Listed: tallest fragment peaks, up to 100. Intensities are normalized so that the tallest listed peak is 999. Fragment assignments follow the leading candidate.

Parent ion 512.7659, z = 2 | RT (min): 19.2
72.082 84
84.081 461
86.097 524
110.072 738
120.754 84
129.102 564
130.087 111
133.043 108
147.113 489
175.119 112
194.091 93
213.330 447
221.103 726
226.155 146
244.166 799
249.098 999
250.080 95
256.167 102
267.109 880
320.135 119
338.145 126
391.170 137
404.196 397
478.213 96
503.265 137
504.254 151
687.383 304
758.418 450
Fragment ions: 147.113 y1+ | 244.166 y2+ | 404.196 y3+ | 503.265 y4+ | 687.383 y6+ | 758.418 y7+ | 267.109 b2+ | 338.145 b3+ | 129.102 y1-H2O+ | 130.087 y1-NH3+ | 226.155 y2-H2O+ | 249.098 b2-H2O+ | 320.135 b3-H2O+ | 391.170 b4-H2O+ | 504.254 parent-NH3++ | 256.167 internal-AAL | 72.082 imm. V | 84.081 imm. K-NH3 | 86.097 imm. L/I | 110.072 imm. H | 133.043 imm. C(cam)
ID: EHAALVC(cam)PK, 99%
Modified residues: carbamidomethylation on C7
Formula: C44H73N13O13S
Calculated monoisotopic mass: 1023.5172 Da
Share of listed intensity explained: 83%
Bonds covered: 6 of 8
Measured neutral mass: 1023.517 Da

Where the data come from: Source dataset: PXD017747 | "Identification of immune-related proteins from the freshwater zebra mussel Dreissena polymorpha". Taxon: Dreissena polymorpha. Protease: trypsin. Instrument | Q Exactive HF.